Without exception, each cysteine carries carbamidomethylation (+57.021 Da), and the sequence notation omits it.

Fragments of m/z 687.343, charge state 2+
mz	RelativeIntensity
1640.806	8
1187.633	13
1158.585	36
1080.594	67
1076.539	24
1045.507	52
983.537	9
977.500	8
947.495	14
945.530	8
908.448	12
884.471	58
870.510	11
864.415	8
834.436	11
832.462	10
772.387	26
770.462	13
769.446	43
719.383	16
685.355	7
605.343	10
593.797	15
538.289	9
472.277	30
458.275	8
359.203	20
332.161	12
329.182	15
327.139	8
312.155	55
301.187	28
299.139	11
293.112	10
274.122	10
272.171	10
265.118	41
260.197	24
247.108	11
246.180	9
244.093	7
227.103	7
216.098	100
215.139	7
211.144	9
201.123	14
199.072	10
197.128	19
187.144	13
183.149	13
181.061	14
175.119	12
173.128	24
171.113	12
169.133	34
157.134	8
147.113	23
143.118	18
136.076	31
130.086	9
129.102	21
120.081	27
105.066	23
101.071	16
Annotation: b2 = 216.098, b3-NH3 = 312.155, y8 = 1045.507, y9 = 1158.585, immonium Y = 136.076, a3 = 301.187, immonium F = 120.081, y6 = 772.387, y1 = 147.113, y1-H2O = 129.102, immonium Q = 101.071, b3 = 329.182, b2-NH3 = 199.072, y2 = 246.180, y1-NH3 = 130.086, y4 = 538.289, y5 = 685.355
Proposed peptides:
#1 SQICLSFYEVK, near certain, 99%
Mods: only the fixed ones
Formula: C62H96N14O19S
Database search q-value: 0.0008
Measured neutral mass: 1372.671 Da
Order not shown by the fragments: S1-Q2, C4-L5, Y8-E9

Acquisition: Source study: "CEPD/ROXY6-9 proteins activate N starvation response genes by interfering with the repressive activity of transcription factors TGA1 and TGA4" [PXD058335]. The sample originates from Arabidopsis thaliana. Sample details: strain: Col-0; material: root; treatment: biotin 150 µM, 1 h; extract: streptavidin pull-down of biotinylated proteins. Proteins were subjected to digestion with trypsin. The instrument used was Q Exactive HF. The peak lists were processed by MaxQuant, which moves fragments of known charge to their 1+ m/z.